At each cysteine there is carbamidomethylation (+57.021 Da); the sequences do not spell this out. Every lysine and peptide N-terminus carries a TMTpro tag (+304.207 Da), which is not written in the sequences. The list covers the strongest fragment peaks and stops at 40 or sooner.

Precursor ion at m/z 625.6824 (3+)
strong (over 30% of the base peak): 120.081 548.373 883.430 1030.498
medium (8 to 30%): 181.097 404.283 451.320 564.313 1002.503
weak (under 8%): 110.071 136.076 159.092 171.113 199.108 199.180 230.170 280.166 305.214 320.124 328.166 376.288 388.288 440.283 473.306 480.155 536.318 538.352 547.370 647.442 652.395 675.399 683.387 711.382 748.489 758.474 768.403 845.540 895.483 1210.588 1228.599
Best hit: VCFGDFPTVPK [0.99]
Chemical formula: C75[13C]14H137N15[15N]4O22S; Mass error: -0.2 ppm; Share of listed intensity explained: 90%; Cleavages seen: 10 of 10; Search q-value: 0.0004; Source protein: Zinc phosphodiesterase ELAC protein 2 (Elac2, Q8CGS5); Protein positions: 751-761; Measured neutral mass: 1874.025 Da; Order taken from the database: none
Interpreted peaks:
m/z 548.37: y2
m/z 883.43: b5
m/z 120.08: imm. F
m/z 1030.50: b6
m/z 564.31: b2
m/z 451.32: y1
m/z 181.10: internal-PT-H2O
m/z 404.28: b1
m/z 1002.50: a6
m/z 711.38: b3
m/z 768.40: b4
m/z 1210.59: b8-H2O
m/z 199.11: internal-PT
m/z 305.21: cleaved tag
m/z 171.11: internal-PT-CO
m/z 845.54: y5
m/z 647.44: y3
m/z 320.12: internal-FGD
m/z 748.49: y4
m/z 376.29: a1
m/z 683.39: a3
m/z 480.16: internal-CFGD
m/z 1228.60: b8
m/z 536.32: a2

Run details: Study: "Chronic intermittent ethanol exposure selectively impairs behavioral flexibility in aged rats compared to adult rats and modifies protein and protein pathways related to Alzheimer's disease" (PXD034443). Organism(s): Rattus norvegicus. Peptides were generated by digestion with trypsin. Data acquired on Q Exactive HF.